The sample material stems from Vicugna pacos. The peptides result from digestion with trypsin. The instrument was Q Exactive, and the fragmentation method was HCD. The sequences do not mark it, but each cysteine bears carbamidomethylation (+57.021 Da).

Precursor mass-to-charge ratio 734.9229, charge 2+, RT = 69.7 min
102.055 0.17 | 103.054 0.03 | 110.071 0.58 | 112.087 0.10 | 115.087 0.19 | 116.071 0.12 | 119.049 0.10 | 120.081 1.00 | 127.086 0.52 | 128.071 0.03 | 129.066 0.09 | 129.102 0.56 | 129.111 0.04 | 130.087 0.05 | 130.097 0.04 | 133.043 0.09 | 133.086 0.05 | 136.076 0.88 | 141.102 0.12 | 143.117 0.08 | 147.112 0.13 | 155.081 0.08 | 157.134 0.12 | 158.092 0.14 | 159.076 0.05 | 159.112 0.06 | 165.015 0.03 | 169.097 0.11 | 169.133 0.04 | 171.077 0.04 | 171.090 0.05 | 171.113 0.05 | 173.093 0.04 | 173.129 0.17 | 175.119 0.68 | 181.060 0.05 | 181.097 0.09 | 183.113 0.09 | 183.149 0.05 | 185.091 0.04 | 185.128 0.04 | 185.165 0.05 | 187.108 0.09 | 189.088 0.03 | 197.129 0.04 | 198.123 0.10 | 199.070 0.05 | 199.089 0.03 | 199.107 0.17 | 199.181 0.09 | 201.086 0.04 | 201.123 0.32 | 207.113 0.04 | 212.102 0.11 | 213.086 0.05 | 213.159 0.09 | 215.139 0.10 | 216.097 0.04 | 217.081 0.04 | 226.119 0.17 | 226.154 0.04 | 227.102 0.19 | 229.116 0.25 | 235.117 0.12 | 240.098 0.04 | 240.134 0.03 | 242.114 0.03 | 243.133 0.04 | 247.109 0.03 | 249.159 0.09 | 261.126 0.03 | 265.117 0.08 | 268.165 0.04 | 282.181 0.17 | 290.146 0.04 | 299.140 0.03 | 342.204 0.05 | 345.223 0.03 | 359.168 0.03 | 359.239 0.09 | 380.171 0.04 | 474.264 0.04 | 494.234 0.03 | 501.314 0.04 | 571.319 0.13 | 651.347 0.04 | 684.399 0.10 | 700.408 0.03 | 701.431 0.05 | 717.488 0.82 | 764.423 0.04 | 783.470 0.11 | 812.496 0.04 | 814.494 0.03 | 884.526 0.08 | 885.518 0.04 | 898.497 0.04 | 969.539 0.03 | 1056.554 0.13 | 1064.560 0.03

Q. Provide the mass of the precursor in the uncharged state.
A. First m/z − 1.00728, then × 2: 1467.831 Da.

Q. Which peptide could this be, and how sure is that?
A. LSVLSADVLGPLQ[Deamidated]R
Probability: 95%

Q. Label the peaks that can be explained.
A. 175.12 = y1, 571.32 = y5, 684.40 = y6, 783.47 = y7, 898.50 = y8, 969.54 = y9, 201.12 = b2, 158.09 = y1-NH3, 183.11 = b2-H2O, 282.18 = b3-H2O, 173.13 = a2, 112.09 = imm. R-NH3

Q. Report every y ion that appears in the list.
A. y1, y5, y6, y7, y8 and y9.

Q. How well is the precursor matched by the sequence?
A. A theoretical m/z of 734.9221 puts the error at +1.1 ppm.

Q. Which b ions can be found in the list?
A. b2.

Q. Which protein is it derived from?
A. Insulin-like growth factor-binding protein complex acid labile subunit (IGFALS, A0ABM5BQ20), residues 507 to 520.